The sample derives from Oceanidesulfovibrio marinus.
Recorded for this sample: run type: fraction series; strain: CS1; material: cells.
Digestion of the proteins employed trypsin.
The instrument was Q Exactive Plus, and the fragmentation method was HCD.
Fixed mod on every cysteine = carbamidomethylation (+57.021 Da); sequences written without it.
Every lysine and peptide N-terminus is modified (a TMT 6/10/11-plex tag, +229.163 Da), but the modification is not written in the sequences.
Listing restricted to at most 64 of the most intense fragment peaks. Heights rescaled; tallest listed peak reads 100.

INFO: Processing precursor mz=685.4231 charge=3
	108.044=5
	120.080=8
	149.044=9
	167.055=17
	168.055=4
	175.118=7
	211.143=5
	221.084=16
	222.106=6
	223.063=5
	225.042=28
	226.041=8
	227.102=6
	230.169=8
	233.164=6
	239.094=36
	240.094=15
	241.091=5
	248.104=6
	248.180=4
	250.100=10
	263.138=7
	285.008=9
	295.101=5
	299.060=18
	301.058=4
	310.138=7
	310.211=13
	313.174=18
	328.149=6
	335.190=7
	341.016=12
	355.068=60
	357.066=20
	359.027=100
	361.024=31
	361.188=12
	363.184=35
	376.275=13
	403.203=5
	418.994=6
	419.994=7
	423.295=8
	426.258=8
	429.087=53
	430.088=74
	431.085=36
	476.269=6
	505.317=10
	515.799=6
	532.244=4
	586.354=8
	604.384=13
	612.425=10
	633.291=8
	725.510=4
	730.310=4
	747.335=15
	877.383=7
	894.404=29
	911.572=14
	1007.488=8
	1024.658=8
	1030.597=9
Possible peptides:
  GLLVLEGIPETVVEK (good, 90%)
Theoretical neutral mass: 2053.2440 Da | Precursor error: +1.7 ppm | Explained intensity: 10% | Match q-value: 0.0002 | Protein: UPF0597 protein E8L03_07345 (E8L03_07345, A0ABX6NGA8) | Protein positions: 83-97 | Stretches of unproven order: G1-V4, E6-G7, P9-V12
Labelled peaks: y1 376.275 | y2 505.317 | y3 604.384 | y7 1030.597 | y7^2+ 515.799 | b4 612.425 | b5 725.510 | b7 911.572 | b8 1024.658 | whole tag 230.169